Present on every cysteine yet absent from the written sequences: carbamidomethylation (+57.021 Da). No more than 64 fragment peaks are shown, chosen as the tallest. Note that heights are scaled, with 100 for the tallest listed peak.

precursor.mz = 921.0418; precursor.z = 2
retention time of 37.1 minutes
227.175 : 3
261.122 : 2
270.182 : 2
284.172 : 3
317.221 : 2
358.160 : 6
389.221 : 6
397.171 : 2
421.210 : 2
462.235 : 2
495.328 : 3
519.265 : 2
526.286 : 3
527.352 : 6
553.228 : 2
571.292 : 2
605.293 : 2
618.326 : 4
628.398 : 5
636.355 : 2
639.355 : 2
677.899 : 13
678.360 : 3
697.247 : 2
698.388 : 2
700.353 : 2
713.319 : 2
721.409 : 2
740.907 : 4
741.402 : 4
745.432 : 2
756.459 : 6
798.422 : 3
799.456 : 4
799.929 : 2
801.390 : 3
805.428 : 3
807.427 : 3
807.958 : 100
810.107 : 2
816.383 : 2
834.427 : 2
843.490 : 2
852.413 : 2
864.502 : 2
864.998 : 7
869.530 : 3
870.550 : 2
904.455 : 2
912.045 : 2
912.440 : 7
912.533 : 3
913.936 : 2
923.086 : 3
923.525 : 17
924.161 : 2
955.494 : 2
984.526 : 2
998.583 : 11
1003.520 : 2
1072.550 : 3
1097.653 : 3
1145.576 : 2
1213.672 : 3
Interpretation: ILPYKEVEIQTPLGIK, near certain
Chemical formula: C87H145N19O24
Calculated monoisotopic mass: 1840.0710 Da
Error: -1.1 ppm
Explained intensity: 57%
Measured neutral mass: 1840.069 Da
Residues the ladder does not order: P3-Y4, K5-E6, P12-L13, G14-K16
Fragment matches: 227.175: b2, 261.122: internal PY, 317.221: y3, 358.160: internal EVE, 421.210: internal YKE, 527.352: y5, 628.398: y6, 677.899: y12++, 756.459: y7, 799.456: y14-NH3++, 807.958: y14++, 843.490: b7, 864.502: y15++, 869.530: y8, 912.045: precursor-H2O++, 912.533: precursor-NH3++, 998.583: y9, 1097.653: y10, 1213.672: b10

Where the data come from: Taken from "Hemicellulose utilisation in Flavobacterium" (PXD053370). Taxonomy: Flavobacterium sp. F52. Sample details: strain: DSM2064 (UW101); material: whole cells; medium: minimal A medium with xyloglucan. The peptides result from digestion with trypsin. For these measurements the instrument was Orbitrap Fusion.